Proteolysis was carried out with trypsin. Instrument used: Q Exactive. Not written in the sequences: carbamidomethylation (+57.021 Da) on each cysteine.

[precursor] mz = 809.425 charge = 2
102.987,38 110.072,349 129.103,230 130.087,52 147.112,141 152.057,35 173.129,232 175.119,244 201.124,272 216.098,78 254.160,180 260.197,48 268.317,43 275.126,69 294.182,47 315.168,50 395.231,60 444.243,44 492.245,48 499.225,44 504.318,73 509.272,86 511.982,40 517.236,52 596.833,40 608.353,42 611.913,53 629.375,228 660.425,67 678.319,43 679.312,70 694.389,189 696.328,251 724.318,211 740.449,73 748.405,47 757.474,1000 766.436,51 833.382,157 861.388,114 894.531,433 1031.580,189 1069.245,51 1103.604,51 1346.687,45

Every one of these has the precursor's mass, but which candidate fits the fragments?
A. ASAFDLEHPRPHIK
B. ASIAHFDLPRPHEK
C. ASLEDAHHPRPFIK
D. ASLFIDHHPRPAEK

Option C, ASLEDAHHPRPFIK. The b and y ions that match come to 2 for A, 2 for B, 10 for C and 3 for D.

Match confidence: 99%
Fragment assignments: 110.072 (H immonium), 129.103 (y1-H2O), 130.087 (y1-NH3), 147.112 (y1), 173.129 (int. SL-CO), 201.124 (int. SL), 254.160 (int. PR), 260.197 (y2), 275.126 (int. HH), 504.318 (y4), 660.425 (y5), 696.328 (a7), 724.318 (b7), 740.449 (y6-NH3), 757.474 (y6), 861.388 (b8), 894.531 (y7), 1031.580 (y8), 1346.687 (y11)